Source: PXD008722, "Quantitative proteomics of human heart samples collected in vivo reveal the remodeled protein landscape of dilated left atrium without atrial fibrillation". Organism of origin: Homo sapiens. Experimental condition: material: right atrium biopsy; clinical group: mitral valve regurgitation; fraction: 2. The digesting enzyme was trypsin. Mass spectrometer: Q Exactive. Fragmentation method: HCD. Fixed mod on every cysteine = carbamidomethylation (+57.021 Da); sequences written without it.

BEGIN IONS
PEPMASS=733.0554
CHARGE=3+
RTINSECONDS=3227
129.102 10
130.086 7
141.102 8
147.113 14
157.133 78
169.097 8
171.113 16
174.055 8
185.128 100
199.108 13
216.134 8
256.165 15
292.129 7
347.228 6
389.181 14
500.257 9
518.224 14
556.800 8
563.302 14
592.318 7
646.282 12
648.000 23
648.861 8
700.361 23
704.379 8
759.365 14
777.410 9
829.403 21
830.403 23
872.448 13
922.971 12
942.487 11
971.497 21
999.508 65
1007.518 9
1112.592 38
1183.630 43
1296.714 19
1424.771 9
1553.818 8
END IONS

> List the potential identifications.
{"ALAPTW[+3.9949]EQLALGLEHSETVK": 0.90}

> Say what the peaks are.
b2 185.128; a2 157.133; y9 999.508; y11 1183.630; y10 1112.592; y6 700.361; y17+++ 648.000; y7 13C 830.403; y17++ 971.497; y7 829.403; y12 1296.714; internal LG 171.113; b3 256.165; y5 563.302; internal PTW[+3.9949] 389.181; internal PTW[+3.9949]E 518.224; internal PTW[+3.9949]EQL 759.365; y1 147.113; internal PT 199.108; y15++ 872.448; internal PTW[+3.9949]EQ 646.282; y16++ 922.971; y8 942.487; y1-H2O 129.102; y14++ 777.410; y9++ 500.257; y13 1424.771; y10++ 556.800; internal AP-CO 141.102; internal AP 169.097; y13-NH3++ 704.379; y12++ 648.861; y14 1553.818; internal TW[+3.9949] 292.129; y1-NH3 130.086; y11++ 592.318; y3 347.228